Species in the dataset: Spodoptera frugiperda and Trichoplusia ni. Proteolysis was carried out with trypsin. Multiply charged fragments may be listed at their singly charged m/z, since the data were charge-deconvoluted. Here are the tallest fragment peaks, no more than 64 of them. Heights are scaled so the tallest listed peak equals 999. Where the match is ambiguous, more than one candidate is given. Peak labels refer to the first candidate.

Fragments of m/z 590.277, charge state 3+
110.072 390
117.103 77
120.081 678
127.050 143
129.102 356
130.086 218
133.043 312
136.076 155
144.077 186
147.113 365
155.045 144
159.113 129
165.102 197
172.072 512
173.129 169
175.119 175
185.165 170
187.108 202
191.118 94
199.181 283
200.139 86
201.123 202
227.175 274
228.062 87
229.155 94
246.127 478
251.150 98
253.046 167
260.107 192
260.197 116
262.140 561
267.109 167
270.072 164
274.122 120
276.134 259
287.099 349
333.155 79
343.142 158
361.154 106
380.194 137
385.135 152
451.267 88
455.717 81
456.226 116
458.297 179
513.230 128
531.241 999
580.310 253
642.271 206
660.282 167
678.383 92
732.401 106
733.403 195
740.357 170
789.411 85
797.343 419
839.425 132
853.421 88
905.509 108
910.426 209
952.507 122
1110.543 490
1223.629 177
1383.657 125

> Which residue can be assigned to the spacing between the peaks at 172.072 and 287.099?
The two peaks differ by 115.027; this matches aspartate (D), residue mass 115.027.

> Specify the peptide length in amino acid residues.
It contains 16 residues.

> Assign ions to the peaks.
immonium H at 110.072, y1-H2O at 129.102, y1-NH3 at 130.086, immonium C(cam) at 133.043, a2 at 144.077, y1 at 147.113, b2-NH3 at 155.045, b2 at 172.072, internal IS-CO at 173.129, internal IL-CO at 199.181, internal IS at 201.123, internal IL at 227.175, internal C(cam)I-CO at 246.127, internal LH at 251.150, internal VC(cam) at 260.107, y2 at 262.140, internal HE at 267.109, b3-NH3 at 270.072, internal C(cam)I at 274.122, b3 at 287.099, internal C(cam)IS-H2O at 343.142, internal C(cam)IS at 361.154, internal LHE at 380.194, internal PGDD at 385.135, internal SILH at 451.267, y8^2 at 455.717, y5-H2O at 513.230, y5 at 531.241, y6-H2O at 642.271, y6 at 660.282, y7 at 797.343, y8 at 910.426, y10 at 1110.543, y11 at 1223.629, y12 at 1383.657

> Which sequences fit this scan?
NGDVC(cam)ISILHEPGDDK
Confidence in the match: confident, 99%

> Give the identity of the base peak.
Identity of m/z 531.241: y5 - the last 5 residues (PGDDK), charge 1+.

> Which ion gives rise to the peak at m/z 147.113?
For m/z 147.113, the assignment is y1: the last residue (K), charge 1+.

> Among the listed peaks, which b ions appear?
b2 and b3.